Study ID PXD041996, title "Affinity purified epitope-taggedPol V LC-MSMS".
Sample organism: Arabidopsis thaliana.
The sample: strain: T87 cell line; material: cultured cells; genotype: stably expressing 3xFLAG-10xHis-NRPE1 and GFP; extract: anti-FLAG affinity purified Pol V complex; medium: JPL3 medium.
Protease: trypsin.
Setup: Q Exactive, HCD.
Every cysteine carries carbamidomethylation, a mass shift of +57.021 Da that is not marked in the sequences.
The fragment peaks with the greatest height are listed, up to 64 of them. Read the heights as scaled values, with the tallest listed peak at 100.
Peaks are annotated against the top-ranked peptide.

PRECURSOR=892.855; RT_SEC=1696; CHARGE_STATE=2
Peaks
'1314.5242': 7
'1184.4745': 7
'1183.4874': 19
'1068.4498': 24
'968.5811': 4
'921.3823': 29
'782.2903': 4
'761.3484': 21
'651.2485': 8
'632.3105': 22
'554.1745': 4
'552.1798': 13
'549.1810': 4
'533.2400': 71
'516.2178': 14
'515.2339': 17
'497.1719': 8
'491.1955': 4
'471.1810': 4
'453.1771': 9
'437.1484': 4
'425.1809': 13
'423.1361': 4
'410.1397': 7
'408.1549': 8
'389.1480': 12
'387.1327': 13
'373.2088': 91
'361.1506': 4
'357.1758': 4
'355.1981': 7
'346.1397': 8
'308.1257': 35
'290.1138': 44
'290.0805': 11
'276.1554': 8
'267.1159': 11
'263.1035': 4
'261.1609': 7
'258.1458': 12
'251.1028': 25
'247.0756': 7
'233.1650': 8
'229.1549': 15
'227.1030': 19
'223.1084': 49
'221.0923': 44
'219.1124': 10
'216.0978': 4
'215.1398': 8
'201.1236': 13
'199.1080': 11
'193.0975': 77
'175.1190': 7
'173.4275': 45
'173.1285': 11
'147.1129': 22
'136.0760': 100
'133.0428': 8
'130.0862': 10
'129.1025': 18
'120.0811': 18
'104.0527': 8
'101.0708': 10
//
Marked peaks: 104.0527 [imm M] | 120.0811 [imm F] | 129.1025 [y1-18] | 130.0862 [y1-17] | 133.0428 [imm C(cam)] | 136.0760 [imm Y] | 147.1129 [y1] | 193.0975 [a2] | 199.1080 [internal PE-28] | 221.0923 [b2] | 223.1084 [internal YS-28] | 227.1030 [internal PE] | 247.0756 [internal MD] | 251.1028 [internal YS] | 258.1458 [y2-18] | 263.1035 [internal DF] | 276.1554 [y2] | 290.0805 [internal CE] | 290.1138 [b3-18] | 308.1257 [b3] | 355.1981 [y3-18] | 373.2088 [y3] | 387.1327 [internal CPE] | 389.1480 [internal CEV] | 410.1397 [internal YMD] | 423.1361 [internal DFC] | 437.1484 [internal FCE] | 453.1771 [b4-18] | 497.1719 [internal SYMD] | 515.2339 [y4-18] | 516.2178 [y4-17] | 533.2400 [y4] | 549.1810 [internal CEVC] | 552.1798 [internal DFCE] | 554.1745 [internal MDFC] | 632.3105 [y5] | 761.3484 [y6] | 921.3823 [y7] | 1068.4498 [y8] | 1183.4874 [y9] | 1314.5242 [y10]
First choice: GYSYMDFCEVCPEK
Certainty: 99%
Modified residues: only the fixed ones
Monoisotopic mass: 1783.6892 Da
Intensity explained: 81%
Backbone bonds with an ion: 12 of 13
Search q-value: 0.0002
Measured neutral mass: 1783.695 Da
Order not shown by the fragments: G1-Y2